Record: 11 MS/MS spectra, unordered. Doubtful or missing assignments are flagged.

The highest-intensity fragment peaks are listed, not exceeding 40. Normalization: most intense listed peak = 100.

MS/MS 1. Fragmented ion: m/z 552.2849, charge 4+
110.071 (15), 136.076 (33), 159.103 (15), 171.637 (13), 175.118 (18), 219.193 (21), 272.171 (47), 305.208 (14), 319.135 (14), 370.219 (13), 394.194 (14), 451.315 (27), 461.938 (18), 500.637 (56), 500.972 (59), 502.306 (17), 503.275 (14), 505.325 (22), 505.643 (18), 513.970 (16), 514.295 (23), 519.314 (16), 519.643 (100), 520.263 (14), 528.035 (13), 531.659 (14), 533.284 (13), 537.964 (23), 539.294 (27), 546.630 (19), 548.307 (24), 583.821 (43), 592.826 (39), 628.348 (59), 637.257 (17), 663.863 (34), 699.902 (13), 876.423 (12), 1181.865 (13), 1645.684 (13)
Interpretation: [iTRAQ8plex]-SLPHATTTAAAAATPTS[Phospho]PR
Probability: 0.85
Runners-up: none of these 0.15
Chemical formula: C84[13C]7H153N27[15N]O33P | Theoretical neutral mass: 2205.1098 Da | Protein match: C3H1-type domain-containing protein (PTTT1_LOCUS10496, A0A8J9SYA5) | Position in protein: 176-194 | Organism: Phaeodactylum tricornutum
Fragment assignments:
ion	m/z
immonium H	110.071
y1	175.118
y2	272.171
whole tag	305.208
y5++	319.135
b4++	370.219
b2	505.325
y5-H3PO4	539.294
b8-H2O++	548.307
b9-H2O++	583.821
b9++	592.826
b10++	628.348
y5	637.257
b11++	663.863

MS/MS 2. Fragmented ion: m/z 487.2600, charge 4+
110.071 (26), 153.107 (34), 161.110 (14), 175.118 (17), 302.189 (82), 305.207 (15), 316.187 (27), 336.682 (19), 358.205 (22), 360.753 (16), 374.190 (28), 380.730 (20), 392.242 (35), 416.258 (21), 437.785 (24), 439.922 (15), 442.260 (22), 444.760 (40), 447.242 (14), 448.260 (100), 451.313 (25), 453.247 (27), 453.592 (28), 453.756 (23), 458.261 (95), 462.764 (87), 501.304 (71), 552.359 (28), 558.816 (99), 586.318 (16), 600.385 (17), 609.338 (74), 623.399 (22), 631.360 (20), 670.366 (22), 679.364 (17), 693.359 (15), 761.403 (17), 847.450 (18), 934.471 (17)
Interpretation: [iTRAQ8plex]-SVS[Phospho]ATDLGAHATK[iTRAQ8plex]
Probability: 0.98
Chemical formula: C66[13C]14H137N22[15N]2O29P | Theoretical neutral mass: 1945.0131 Da | Protein match: Thiolase N-terminal domain-containing protein (PTTT1_LOCUS10788, A0A8J9X0C4) | Position in protein: 28-40 | Organism: Phaeodactylum tricornutum
Fragment assignments:
ion	m/z
immonium H	110.071
y4++	380.730
b1	392.242
y5++	416.258
y6++	444.760
y1	451.313
parent-H3PO4++++	462.764
y7++	501.304
y2	552.359
y8++	558.816
y9++	609.338
y3	623.399
b4-H3PO4	631.360
y11-H3PO4++	679.364
b6-H3PO4	847.450

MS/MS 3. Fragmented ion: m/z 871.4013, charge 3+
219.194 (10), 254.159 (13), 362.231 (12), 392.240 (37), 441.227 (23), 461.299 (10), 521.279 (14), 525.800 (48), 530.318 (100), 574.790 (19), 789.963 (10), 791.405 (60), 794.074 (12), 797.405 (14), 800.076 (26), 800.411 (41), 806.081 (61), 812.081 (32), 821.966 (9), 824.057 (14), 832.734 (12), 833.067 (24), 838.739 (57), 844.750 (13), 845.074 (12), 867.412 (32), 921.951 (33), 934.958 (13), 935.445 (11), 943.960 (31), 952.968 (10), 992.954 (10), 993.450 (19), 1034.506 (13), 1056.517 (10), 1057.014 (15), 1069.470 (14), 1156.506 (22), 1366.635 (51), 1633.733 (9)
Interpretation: [iTRAQ8plex]-GVS[Phospho]PRPTS[Phospho]PLSSDSSTASATSR
Probability: 0.85
Runners-up: none of these 0.15
Chemical formula: C93[13C]7H172N31[15N]O45P2 | Theoretical neutral mass: 2611.1835 Da | Protein match: Uncharacterized protein (PHATRDRAFT_45136, B7FWK6) | Position in protein: 31-52 | Organism: Phaeodactylum tricornutum
Fragment assignments:
ion	m/z
internal PR	254.159
b1	362.231
b5-H3PO4++	392.240
b5++	441.227
b2	461.299
b3-H3PO4	530.318
b8-H3PO4++	574.790
parent-H3PO4+++	838.739
y9	867.412
y19-H3PO4++	943.960
y19++	992.954
y19++ isotope	993.450
y11	1069.470
y12	1156.506
y14	1366.635

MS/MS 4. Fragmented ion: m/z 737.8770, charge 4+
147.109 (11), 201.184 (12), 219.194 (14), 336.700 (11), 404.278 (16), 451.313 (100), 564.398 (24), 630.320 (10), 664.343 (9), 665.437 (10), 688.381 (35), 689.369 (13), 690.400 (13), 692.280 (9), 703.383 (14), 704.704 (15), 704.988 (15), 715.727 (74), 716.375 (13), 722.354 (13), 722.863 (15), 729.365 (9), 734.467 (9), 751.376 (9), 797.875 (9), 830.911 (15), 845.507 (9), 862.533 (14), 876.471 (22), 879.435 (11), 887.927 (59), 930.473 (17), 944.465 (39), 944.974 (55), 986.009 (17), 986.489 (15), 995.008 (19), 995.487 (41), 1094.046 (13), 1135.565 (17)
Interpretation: [iTRAQ8plex]-VGASAADVNDDRNANLTQS[Phospho]TIK[iTRAQ8plex]
Probability: 0.90
Runners-up: [iTRAQ8plex]-VGASAADVNDDRNANLTQST[Phospho]IK[iTRAQ8plex] 0.05
Same sequence; the site is what is uncertain.
Chemical formula: C105[13C]14H203N36[15N]2O46P | Theoretical neutral mass: 2947.4862 Da | Protein match: Uncharacterized protein (PTTT1_LOCUS47551, A0A8J9SHW6) | Position in protein: 107-128 | Organism: Phaeodactylum tricornutum
Fragment assignments (first sequence):
ion	m/z
b1	404.278
y1	451.313
y2	564.398
y3	665.437
y10-H3PO4++	688.381
b5	690.400
b12-H2O++	729.365
y4-H3PO4	734.467
b14++	830.911
y5-H3PO4	862.533
b7	876.471
b15-NH3++	879.435
b15++	887.927
y13++	930.473
b16++	944.465
b16++ isotope	944.974
b17-H2O++	986.009
b17-NH3++	986.489
b17++	995.008

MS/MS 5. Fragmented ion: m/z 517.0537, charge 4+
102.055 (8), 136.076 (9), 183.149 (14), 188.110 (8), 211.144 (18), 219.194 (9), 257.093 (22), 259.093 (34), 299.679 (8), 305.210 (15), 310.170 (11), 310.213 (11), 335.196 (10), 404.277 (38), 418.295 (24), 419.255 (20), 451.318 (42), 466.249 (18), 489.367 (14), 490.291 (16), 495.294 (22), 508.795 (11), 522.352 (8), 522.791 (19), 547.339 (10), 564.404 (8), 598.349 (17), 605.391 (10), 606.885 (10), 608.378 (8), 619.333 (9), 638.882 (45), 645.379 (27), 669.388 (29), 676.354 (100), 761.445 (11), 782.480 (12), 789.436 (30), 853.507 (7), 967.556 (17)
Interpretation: [iTRAQ8plex]-NAEGLPLVNALAM[Oxidation]K[iTRAQ8plex]
Probability: 0.99
Chemical formula: C77[13C]14H157N23[15N]2O26S | Theoretical neutral mass: 2064.1863 Da | Protein match: Uncharacterized protein (PHATRDRAFT_54686, B7G2A6) | Position in protein: 943-956 | Organism: Phaeodactylum tricornutum
Fragment assignments:
ion	m/z
immonium E	102.055
internal LP-CO	183.149
internal LP	211.144
y2++	299.679
whole tag	305.210
internal PLV	310.213
y3++	335.196
b1	419.255
y1	451.318
b2	490.291
internal PLVNA	495.294
y2	598.349
y3-CH4SO	605.391
y9-CH4SO++	606.885
internal PLVNAL	608.378
b3	619.333
y9++	638.882
y3	669.388
b4	676.354
a5	761.445
y4	782.480
b5	789.436
y5	853.507
y6	967.556

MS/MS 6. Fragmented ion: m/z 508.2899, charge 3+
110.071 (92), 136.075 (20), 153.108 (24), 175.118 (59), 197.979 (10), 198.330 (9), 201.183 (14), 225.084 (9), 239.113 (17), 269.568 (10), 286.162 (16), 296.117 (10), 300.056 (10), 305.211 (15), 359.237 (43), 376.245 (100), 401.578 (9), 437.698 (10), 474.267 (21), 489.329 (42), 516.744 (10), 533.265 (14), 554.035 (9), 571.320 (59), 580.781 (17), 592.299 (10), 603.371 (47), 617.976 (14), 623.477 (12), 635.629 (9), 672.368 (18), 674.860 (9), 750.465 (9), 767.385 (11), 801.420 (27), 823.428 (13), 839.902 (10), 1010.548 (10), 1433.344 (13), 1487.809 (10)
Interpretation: [iTRAQ8plex]-AINTFTPDIAR
Probability: 0.99
Chemical formula: C61[13C]7H111N18[15N]O20 | Theoretical neutral mass: 1521.8458 Da | Protein match: Transketolase-like pyrimidine-binding domain-containing protein (PTTT1_LOCUS10508, A0A8J9SH34) | Position in protein: 230-240 | Organism: Phaeodactylum tricornutum
Fragment assignments:
ion	m/z
y1	175.118
y5++	286.162
whole tag	305.211
y3	359.237
b1	376.245
y4	474.267
b2	489.329
y5	571.320
b3	603.371
y6	672.368
y7-H2O	801.420

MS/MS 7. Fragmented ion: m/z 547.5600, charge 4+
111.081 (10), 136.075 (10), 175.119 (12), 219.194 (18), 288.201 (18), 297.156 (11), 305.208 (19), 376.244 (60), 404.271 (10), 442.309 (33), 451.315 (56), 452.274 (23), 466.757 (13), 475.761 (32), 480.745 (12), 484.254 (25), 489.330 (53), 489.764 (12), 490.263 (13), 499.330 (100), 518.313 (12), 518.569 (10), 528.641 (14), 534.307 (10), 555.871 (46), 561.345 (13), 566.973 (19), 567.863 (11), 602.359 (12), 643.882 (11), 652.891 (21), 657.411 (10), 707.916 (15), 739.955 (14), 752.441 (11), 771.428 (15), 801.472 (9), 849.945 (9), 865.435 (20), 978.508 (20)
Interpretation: [iTRAQ8plex]-ALPAQTS[Phospho]VK[iTRAQ8plex]LSDLR
Probability: 0.80
Runners-up: [iTRAQ8plex]-ALPAQT[Phospho]SVK[iTRAQ8plex]LSDLR 0.15
Same sequence; the site is what is uncertain.
Protein match: Uncharacterized protein (PTTT1_LOCUS41682, A0A8J9SFW2) | Position in protein: 386-399 | Organism: Phaeodactylum tricornutum
Fragment assignments (first sequence):
ion	m/z
y1	175.119
y2	288.201
internal PAQ	297.156
whole tag	305.208
b1	376.244
b2	489.330
y4	490.263
y6++	518.313
y12+++	566.973
y7++	567.863
y8-H3PO4++	602.359
y9-H3PO4++	652.891
b4	657.411
y11-H3PO4++	752.441
y12++	849.945

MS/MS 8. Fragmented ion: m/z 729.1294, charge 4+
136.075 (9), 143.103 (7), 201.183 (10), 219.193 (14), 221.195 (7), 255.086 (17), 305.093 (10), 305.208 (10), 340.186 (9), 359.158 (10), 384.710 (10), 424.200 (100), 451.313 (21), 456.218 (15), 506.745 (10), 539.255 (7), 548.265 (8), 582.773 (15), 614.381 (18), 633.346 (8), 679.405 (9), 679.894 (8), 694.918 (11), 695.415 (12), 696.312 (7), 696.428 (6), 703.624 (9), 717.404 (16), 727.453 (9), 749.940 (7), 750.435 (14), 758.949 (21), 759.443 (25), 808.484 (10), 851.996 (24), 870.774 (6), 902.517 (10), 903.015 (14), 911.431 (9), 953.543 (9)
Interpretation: [iTRAQ8plex]-STAS[Phospho]YDTTSVQNDK[iTRAQ8plex]LYK[iTRAQ8plex]
Probability: 0.40
Runners-up: [iTRAQ8plex]-S[Phospho]TASYDTTSVQNDK[iTRAQ8plex]LYK[iTRAQ8plex] 0.35; [iTRAQ8plex]-ST[Phospho]ASYDTTSVQNDK[iTRAQ8plex]LYK[iTRAQ8plex] 0.20
Same sequence; the site is what is uncertain.
Protein match: LRRK2 ARM repeat domain-containing protein (PTTT1_LOCUS50333, A0A8J9SGE6) | Position in protein: 52-68 | Organism: Phaeodactylum tricornutum
Fragment assignments (first sequence):
ion	m/z
immonium Y	136.075
y1	451.313
y2	614.381
b4-H3PO4	633.346
y6++	694.918
y6++ isotope	695.415
y3	727.453
y7-H2O++	749.940
y7-NH3++	750.435
y7++	758.949
y8++	808.484
y9++	851.996
y10++	902.517
y10++ isotope	903.015
b6-H3PO4	911.431

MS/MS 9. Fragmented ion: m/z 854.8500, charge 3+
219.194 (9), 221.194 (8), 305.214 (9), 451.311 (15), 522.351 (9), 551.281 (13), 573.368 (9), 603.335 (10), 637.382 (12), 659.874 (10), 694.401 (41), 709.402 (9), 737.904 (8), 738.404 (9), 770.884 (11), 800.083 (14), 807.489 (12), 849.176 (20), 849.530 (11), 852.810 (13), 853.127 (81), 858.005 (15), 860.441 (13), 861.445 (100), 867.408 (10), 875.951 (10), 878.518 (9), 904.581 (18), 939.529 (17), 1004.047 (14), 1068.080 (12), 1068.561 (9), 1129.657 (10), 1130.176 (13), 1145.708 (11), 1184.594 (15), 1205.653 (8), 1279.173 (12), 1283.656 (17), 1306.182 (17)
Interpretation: [iTRAQ8plex]-TLSLLDEELVGLAPVK[iTRAQ8plex]TR
Probability: 0.60
Runners-up: none of these 0.40
Fragment assignments:
ion	m/z
whole tag	305.214
y8++	573.368
parent-NH3+++	849.176
y5	904.581
y8	1145.708
b8	1205.653

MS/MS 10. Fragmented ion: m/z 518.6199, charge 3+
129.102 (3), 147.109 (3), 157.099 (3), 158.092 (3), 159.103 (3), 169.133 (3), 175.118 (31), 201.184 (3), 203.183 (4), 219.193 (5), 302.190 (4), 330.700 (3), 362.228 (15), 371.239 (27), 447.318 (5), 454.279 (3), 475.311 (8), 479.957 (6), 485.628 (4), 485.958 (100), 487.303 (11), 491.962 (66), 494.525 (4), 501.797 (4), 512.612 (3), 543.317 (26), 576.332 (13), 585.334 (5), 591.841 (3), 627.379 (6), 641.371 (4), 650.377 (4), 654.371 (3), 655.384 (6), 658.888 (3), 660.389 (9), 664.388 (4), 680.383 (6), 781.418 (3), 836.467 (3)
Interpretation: [iTRAQ8plex]-GLQGVSRT[Phospho]PVR
Probability: 0.95
Chemical formula: C56[13C]7H113N21[15N]O21P | Theoretical neutral mass: 1552.8393 Da | Protein match: CRC domain-containing protein (PHATRDRAFT_48955, B7G905) | Position in protein: 1311-1321 | Organism: Phaeodactylum tricornutum
Fragment assignments:
ion	m/z
y1-NH3	158.092
y1	175.118
b1	362.228
y3	371.239
a2	447.318
y4-H3PO4	454.279
b2	475.311
parent-H3PO4+++	485.958
b7++	501.797
parent-H2O+++	512.612
b8-H3PO4++	543.317
b9-H3PO4++	591.841
b10-H3PO4++	641.371
b4	660.389

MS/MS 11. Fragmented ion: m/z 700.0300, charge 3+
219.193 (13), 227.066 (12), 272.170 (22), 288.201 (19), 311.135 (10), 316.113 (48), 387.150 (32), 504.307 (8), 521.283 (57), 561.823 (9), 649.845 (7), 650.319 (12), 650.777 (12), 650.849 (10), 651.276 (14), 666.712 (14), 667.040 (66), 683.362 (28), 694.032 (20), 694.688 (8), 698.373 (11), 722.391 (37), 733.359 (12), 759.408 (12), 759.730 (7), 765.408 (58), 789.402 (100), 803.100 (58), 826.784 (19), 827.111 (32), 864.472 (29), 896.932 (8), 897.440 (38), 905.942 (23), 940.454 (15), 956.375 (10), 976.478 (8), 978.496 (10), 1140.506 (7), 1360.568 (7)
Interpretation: [iTRAQ8plex]-TDPDQDDK[iTRAQ8plex]ASEIR
Probability: 0.90
Chemical formula: C73[13C]14H144N24[15N]2O33 | Theoretical neutral mass: 2097.0799 Da | Protein match: Nitrate/nitrite transporter (PTTT1_LOCUS48196, A0A8J9X9F9) | Position in protein: 13-25 | Organism: Phaeodactylum tricornutum
Fragment assignments:
ion	m/z
y2	288.201
y6++	504.307
b2	521.283
y7++	561.823
y9++	683.362
b4	733.359
y11++	789.402
b11-H2O++	896.932
b11++	905.942

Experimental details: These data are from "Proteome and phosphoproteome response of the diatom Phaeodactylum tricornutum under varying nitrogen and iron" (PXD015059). Sample origin: Phaeodactylum tricornutum. Peptides were generated by digestion with trypsin. Spectra were acquired on LTQ Orbitrap Velos.